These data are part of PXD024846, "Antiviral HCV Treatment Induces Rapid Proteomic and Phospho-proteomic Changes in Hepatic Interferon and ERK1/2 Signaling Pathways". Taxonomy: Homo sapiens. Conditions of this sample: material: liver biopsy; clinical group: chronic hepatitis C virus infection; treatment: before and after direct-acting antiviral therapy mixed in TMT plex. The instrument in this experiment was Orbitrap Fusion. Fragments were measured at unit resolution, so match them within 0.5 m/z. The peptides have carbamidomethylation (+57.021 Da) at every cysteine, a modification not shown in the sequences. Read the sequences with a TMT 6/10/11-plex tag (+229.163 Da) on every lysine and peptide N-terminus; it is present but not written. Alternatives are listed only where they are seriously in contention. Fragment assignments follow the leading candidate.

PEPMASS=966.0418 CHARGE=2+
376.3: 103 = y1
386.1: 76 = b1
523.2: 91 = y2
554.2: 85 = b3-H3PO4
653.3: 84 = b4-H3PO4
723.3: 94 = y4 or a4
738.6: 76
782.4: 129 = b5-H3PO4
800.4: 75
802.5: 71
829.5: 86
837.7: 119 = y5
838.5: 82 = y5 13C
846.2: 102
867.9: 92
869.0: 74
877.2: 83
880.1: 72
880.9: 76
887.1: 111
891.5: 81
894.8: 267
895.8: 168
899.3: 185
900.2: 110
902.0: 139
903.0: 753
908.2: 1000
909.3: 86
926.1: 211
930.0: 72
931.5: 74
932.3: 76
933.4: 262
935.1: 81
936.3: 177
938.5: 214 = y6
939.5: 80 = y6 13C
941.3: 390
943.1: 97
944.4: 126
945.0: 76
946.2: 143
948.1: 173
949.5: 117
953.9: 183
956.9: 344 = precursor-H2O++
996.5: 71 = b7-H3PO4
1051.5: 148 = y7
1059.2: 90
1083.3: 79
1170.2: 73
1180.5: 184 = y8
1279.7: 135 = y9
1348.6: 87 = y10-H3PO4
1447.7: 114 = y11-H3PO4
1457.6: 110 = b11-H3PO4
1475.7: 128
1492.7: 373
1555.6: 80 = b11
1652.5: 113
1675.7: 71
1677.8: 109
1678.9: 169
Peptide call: RVS[Phospho]VELTNSLFK
Posterior probability: 99%
PTMs: phosphorylation on S3 | Precursor mass error: -0.2 ppm | Explained intensity: 25% | Cleavages seen: 8 of 11 | Precursor neutral mass: 1930.069 Da | Order not fixed by the main ion series: V2-S3, N8-L10